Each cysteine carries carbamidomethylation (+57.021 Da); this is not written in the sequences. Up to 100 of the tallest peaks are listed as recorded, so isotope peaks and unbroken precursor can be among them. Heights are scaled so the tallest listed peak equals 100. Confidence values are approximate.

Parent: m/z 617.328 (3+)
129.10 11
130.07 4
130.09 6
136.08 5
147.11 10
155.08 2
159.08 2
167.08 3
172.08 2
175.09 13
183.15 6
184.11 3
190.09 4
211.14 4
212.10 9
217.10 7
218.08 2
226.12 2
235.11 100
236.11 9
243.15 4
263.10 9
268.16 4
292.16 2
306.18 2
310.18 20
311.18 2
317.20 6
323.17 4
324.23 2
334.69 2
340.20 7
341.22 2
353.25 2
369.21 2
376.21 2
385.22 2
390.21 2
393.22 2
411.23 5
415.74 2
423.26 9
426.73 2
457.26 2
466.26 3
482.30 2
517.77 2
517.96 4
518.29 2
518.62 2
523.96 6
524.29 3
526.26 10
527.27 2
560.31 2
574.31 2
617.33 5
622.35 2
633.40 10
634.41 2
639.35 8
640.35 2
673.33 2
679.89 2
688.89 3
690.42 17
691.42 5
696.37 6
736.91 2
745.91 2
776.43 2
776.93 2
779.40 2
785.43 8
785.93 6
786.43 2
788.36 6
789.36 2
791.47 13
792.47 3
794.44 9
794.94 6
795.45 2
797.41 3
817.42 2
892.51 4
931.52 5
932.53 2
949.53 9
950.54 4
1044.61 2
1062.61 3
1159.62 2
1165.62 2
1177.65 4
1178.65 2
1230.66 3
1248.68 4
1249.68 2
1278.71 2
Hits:
1. DFPNKADLGTTGPIIYK | 99%
Mods: none | Elemental formula: C85H132N20O26 | Explained intensity: 79% | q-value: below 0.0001 | Protein match: Uncharacterized protein (MXAN_4860, Q1D2V4) | Position in protein: 198-214 | Protein's organism: Myxococcus xanthus | Observed mass: 1848.962 Da | Residues the ladder does not order: D1-F2, P13-I14
Fragment assignments:
y1-H2O: 129.10
y1-NH3: 130.09
immonium Y: 136.08
y1: 147.11
internal GP: 155.08
internal GT: 159.08
internal PI-CO: 183.15
internal PN-CO: 184.11
internal PI: 211.14
internal PN: 212.10
a2: 235.11
a2 M+1: 236.11
internal NK: 243.15
b2: 263.10
internal GPI: 268.16
y2-H2O: 292.16
y2: 310.18
y2 M+1: 311.18
y5++: 317.20
internal PII: 324.23
internal PNK: 340.20
internal TGPI: 369.21
internal PNKA: 411.23
y3: 423.26
y9-H2O++: 466.26
internal PNKAD: 526.26
internal PNKAD M+1: 527.27
precursor+++: 617.33
y5: 633.40
y5 M+1: 634.41
internal PNKADL: 639.35
internal PNKADL M+1: 640.35
b6: 673.33
y13-H2O++: 679.89
y13++: 688.89
y6: 690.42
y6 M+1: 691.42
y14-H2O++: 736.91
y14++: 745.91
y15-H2O++: 785.43
y15-H2O++ M+1: 785.93
y15-H2O++ M+2: 786.43
b7: 788.36
b7 M+1: 789.36
y7: 791.47
y7 M+1: 792.47
y15++: 794.44
y15++ M+1: 794.94
y15++ M+2: 795.45
y8: 892.51
y9-H2O: 931.52
y9-H2O M+1: 932.53
y9: 949.53
y9 M+1: 950.54
y10-H2O: 1044.61
y10: 1062.61
y11-H2O: 1159.62
y11: 1177.65
y11 M+1: 1178.65
y12: 1248.68
y12 M+1: 1249.68

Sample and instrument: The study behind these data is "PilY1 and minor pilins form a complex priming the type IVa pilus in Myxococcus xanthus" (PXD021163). The sample originates from Myxococcus xanthus DK 1622. Experimental condition: strain: DK1622 derivative. Digestion enzyme: trypsin. For these measurements the instrument was Q Exactive.